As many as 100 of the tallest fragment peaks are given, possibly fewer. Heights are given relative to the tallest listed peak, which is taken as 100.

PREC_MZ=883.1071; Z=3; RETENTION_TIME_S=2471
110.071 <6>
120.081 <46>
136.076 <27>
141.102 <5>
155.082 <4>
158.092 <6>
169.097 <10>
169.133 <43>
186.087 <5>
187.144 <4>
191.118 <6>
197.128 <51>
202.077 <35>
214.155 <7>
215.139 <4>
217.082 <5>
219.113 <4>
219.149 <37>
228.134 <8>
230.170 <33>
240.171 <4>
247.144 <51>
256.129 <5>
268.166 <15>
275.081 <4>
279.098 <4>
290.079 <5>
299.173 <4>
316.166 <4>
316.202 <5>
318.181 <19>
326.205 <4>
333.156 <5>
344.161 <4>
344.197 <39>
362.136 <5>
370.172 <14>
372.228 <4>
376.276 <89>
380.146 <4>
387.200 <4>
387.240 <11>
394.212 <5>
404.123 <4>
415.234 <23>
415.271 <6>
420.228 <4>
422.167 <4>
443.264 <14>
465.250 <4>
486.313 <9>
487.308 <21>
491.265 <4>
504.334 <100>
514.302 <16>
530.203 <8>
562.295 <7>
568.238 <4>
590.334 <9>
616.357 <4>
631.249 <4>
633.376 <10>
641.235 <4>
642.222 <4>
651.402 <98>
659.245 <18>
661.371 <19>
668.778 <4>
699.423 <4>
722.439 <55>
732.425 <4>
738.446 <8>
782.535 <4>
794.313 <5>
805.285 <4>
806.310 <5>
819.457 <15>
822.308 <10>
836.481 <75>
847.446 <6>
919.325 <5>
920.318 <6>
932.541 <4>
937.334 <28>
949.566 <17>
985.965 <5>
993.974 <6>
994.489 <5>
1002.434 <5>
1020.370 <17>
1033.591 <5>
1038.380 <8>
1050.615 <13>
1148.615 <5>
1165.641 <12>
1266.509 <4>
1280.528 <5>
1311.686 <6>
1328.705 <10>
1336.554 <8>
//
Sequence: VFAPVFPGTNC[Carbamidomethyl]EYDTLNAFQK[TMT6plex]
Certainty: very strong, 99%
Modifications: carbamidomethylation on C11 and a TMT 6/10/11-plex tag on K21
Formula: C119[13C]4H180N27[15N]O35S
Mass error: +0.1 ppm
Explained intensity: 79%
Backbone bonds with an ion: 14 of 20
Observed mass: 2646.299 Da
Order not shown by the fragments: V1-F2, P7-E12
Fragment annotation: 120.081 imm. F | 136.076 imm. Y | 141.102 int. AP-CO | 155.082 int. PG | 158.092 int. NA-CO | 169.097 int. AP | 169.133 int. PV-CO | 186.087 int. NA | 187.144 int. TL-CO | 191.118 int. FA-CO | 197.128 int. PV | 215.139 int. TL | 217.082 int. DT | 219.113 int. FA | 219.149 a2 | 228.134 int. LN | 230.170 tag ion | 247.144 b2 | 256.129 int. PGT | 268.166 int. APV | 275.081 int. NC[Carbamidomethyl] | 279.098 int. YD | 290.079 int. C[Carbamidomethyl]E | 299.173 int. LNA | 316.166 int. FAP | 318.181 b3 | 326.205 y3²⁺ | 333.156 int. NAF | 344.197 int. PVF | 362.136 int. YDT-H2O | 370.172 int. PGTN | 376.276 y1 | 380.146 int. YDT | 387.240 a4 | 404.123 int. NC[Carbamidomethyl]E | 415.234 b4 | 487.308 y2-NH3 | 504.334 y2 | 514.302 b5 | 530.203 int. PGTNC[Carbamidomethyl] | 633.376 a6 | 651.402 y3 | 659.245 int. PGTNC[Carbamidomethyl]E | 661.371 b6 | 722.439 y4 | 819.457 y5-NH3 | 836.481 y5 | 932.541 y6-NH3 | 949.566 y6 | 993.974 y15²⁺ | 1033.591 y7-NH3 | 1050.615 y7 | 1148.615 y8-NH3 | 1165.641 y8 | 1311.686 y9-NH3 | 1328.705 y9

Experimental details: The material is from Chryseobacterium sp. P567. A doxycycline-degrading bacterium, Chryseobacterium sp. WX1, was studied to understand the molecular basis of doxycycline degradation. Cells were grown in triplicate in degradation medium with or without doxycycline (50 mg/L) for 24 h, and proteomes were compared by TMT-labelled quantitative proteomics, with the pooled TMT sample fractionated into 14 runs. Recorded for this sample: strain: WX1; material: cells; time: 24 h; medium: doxycycline degradation medium. Proteolysis was carried out with trypsin. Note that the data were acquired on Orbitrap Exploris 480 with HCD fragmentation.